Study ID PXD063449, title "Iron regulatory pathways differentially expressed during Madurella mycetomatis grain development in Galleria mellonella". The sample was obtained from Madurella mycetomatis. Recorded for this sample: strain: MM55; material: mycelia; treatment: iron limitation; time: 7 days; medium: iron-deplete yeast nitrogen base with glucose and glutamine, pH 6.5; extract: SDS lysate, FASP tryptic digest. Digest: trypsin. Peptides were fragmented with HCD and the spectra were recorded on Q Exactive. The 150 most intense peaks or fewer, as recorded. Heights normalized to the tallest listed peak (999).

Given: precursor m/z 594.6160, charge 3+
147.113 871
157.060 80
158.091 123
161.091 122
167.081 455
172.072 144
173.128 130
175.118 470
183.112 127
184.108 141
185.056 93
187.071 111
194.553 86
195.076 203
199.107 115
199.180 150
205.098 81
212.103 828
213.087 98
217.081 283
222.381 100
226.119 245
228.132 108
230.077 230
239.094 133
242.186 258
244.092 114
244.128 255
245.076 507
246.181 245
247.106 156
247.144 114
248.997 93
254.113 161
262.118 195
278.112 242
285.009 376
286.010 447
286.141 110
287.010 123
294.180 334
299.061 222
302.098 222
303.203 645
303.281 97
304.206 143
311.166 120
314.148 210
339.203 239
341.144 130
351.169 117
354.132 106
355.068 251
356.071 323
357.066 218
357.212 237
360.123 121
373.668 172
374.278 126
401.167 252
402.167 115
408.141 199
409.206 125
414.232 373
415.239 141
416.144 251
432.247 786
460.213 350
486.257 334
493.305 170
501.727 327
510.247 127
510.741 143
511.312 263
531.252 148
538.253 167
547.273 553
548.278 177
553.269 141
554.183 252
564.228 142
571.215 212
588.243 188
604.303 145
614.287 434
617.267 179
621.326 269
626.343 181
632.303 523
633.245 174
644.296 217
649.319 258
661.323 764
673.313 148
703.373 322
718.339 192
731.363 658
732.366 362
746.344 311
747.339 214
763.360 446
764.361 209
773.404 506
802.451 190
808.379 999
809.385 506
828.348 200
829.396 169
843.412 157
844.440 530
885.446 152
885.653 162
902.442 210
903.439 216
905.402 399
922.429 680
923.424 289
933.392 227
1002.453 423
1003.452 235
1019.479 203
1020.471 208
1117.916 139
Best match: LKDEYNPNFNDEGVK
Reliability: confident, 99%
Mods: none | Elemental formula: C78H116N20O28 | Precursor error: -0.3 ppm | Species: Madurella mycetomatis | Observed mass: 1780.826 Da | Order not fixed by the main ion series: L1-K2
Fragment ions: 147.113 y1, 242.186 b2, 246.181 y2, 286.141 int EGV, 302.098 int DEG, 303.203 y3, 304.206 y3 13C, 339.203 b3-H2O, 357.212 b3, 373.668 b6-NH3++, 401.167 int DEGV, 402.167 int DEGV 13C, 408.141 int DEY, 414.232 y4-H2O, 415.239 y4-H2O 13C, 416.144 int NDEG, 432.247 y4, 486.257 b4, 501.727 y9-NH3++, 510.247 y9++, 547.273 y5, 548.278 y5 13C, 588.243 int PNFND, 621.326 a5, 644.296 y6-NH3, 649.319 b5, 661.323 y6, 746.344 b6-NH3, 763.360 b6, 764.361 b6 13C, 808.379 y7, 809.385 y7 13C, 905.402 y8-NH3, 922.429 y8, 923.424 y8 13C, 1002.453 y9-NH3, 1003.452 y9-NH3 13C, 1019.479 y9